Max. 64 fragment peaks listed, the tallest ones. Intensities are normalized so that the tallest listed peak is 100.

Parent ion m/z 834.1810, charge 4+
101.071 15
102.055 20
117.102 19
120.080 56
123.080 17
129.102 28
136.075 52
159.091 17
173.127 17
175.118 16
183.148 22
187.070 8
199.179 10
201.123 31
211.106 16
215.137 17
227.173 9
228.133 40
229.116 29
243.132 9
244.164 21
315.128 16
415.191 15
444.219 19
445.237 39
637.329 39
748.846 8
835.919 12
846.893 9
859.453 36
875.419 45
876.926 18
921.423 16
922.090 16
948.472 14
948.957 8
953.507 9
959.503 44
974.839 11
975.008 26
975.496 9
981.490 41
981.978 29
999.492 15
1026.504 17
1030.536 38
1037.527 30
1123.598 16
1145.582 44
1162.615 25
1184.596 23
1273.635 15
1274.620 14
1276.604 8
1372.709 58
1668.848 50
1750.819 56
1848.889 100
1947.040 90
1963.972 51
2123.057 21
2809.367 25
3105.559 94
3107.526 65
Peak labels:
m/z 244.164: y2
m/z 875.419: y16(2+)
m/z 1848.889: y17
m/z 981.490: y18(2+)
m/z 3105.559: y28
m/z 229.116: b2
m/z 1145.582: b10
m/z 1273.635: b11
m/z 637.329: b11(2+)
m/z 1372.709: b12
m/z 1026.504: b18(2+)
m/z 129.102: y1-H2O
m/z 211.106: b2-H2O
m/z 201.123: a2
m/z 228.133: GGL internal
m/z 315.128: ADQ internal
m/z 101.071: imm. Q
m/z 102.055: imm. E
m/z 120.080: imm. F
m/z 136.075: imm. Y
Best hit: VEVFRQTVADQVLVGSYC(+57.02)VFSNQGGLVHPK
ID confidence: highly likely
Mods: carbamidomethylation on C18; Chemical formula: C149H233N41O44S; Calculated monoisotopic mass: 3332.6976 Da; Mass error: -0.8 ppm; Share of listed intensity explained: 43%; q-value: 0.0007; Order not shown by the fragments: V1-E2, V3-D10, G15-C18, V19-H28, P29-K30

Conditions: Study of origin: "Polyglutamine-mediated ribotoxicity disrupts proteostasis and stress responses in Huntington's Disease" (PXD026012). The study's record names Homo sapiens and Mus musculus. The sample: method: HCD, Orbitrap MS/MS peak list (MaxQuant). Digest: trypsin. Note that fragments of known charge are reported as if singly charged.